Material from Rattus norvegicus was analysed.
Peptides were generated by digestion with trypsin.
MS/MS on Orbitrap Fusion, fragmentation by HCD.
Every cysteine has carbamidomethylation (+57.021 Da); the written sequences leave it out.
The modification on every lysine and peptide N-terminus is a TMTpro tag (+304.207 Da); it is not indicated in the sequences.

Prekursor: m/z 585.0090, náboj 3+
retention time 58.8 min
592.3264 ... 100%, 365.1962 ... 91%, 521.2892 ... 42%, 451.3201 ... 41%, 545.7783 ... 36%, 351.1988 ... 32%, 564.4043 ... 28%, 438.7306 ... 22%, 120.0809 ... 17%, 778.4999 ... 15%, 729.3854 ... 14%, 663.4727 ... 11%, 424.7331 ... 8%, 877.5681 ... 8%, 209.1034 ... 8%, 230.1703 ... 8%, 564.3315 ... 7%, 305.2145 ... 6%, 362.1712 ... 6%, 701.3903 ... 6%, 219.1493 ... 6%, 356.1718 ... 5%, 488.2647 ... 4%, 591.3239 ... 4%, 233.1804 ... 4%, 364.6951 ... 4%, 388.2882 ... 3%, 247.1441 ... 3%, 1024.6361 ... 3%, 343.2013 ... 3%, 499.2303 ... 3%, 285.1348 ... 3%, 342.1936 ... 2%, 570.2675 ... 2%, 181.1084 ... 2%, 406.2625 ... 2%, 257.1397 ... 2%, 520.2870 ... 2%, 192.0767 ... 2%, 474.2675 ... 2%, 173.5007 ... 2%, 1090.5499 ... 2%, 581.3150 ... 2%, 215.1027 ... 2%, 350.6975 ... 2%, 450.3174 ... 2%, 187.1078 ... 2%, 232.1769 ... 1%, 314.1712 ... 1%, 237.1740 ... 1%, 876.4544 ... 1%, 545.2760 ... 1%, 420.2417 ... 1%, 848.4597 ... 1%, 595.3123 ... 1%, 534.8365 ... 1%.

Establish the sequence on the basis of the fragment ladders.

Precursor neutral mass is 1752.005 Da (m/z 585.0090, charge state 3+).

y series, reading in from the C-terminus, initial value water plus a proton (19.018):
y1 451.3201: +432.3023 = K(+304.21)
y2 564.4043: +113.0842 = L/I
y3 663.4727: +99.0684 = V
y4 778.4999: +115.0272 = D
y5 877.5681: +99.0682 = V
y6 1024.6361: +147.0680 = F
Gap between the last y ion and the whole peptide (MH+): 728.38 = a gap, not read here

b ions read from the N-terminal end; the starting point is a proton (1.007):
b1 406.2625: +405.2552 = T with the terminal +304.21
b2 521.2892: +115.0267 = D
b3 592.3264: +71.0372 = A
b4 729.3854: +137.0590 = H
b5 876.4544: +147.0690 = F
b7 1090.5499: +214.0955 = possibly D + V (order not shown)
Subtracting water and the last b ion from MH+: 644.45 = a gap, not read here

Assigned peptide TDAHFVDVIK, theoretical mass 1752.007 Da. The steps do not tell L from I, so the letters chosen there are not shown by the ladders.

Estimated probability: 99%
Labelled peaks: b3 592.33, b4 2+ 365.20, b2 521.29, y1 451.32, b7 2+ 545.78, y2 564.40, b5 2+ 438.73, immonium F 120.08, y4 778.50, b4 729.39, y3 663.47, y5 877.57, int(AH) 209.10, a3 564.33, cleaved tag 305.21, int(FVD) 362.17, a4 701.39, int(FV-CO) 219.15, int(AHF) 356.17, b6 2+ 488.26, int(FV) 247.14, y6 1024.64, int(HFVD) 499.23, int(HF) 285.13, int(AH-CO) 181.11, b1 406.26, int(HF-CO) 257.14, b7 1090.55, int(VD) 215.10, int(VD-CO) 187.11, int(VDV) 314.17, b5 876.45, a5 848.46, b8 2+ 595.31